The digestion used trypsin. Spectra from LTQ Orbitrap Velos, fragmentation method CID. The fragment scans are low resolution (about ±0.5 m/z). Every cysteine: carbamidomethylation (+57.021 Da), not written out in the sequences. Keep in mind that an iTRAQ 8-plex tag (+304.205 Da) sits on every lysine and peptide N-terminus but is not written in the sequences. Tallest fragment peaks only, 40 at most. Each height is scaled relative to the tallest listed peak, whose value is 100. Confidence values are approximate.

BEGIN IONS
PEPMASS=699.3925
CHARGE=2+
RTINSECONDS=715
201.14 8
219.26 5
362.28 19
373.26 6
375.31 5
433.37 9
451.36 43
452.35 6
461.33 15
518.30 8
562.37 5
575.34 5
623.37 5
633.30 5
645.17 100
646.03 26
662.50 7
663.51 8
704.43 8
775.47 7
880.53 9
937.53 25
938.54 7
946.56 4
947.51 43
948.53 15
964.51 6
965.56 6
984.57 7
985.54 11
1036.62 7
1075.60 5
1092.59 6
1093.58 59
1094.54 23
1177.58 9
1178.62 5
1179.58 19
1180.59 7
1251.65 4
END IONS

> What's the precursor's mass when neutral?
The neutral mass is 1396.770 Da, from (m/z − 1.00728) × 2.

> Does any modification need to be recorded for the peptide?
No, there is none to report.

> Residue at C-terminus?
The residue is lysine (K).

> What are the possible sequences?
GVGGEAGDK 0.99

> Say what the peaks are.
[(362.28, "b1"), (433.37, "a2 or y1-18"), (451.36, "y1"), (452.35, "y1 isotope"), (461.33, "b2"), (518.30, "b3"), (575.34, "b4"), (623.37, "y3"), (704.43, "b5"), (775.47, "b6"), (880.53, "y6"), (937.53, "y7"), (938.54, "y7 isotope"), (947.51, "b8"), (948.53, "b8 isotope"), (1036.62, "y8")]

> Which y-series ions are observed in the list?
y1, y3, y6, y7 and y8.

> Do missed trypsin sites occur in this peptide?
None were missed.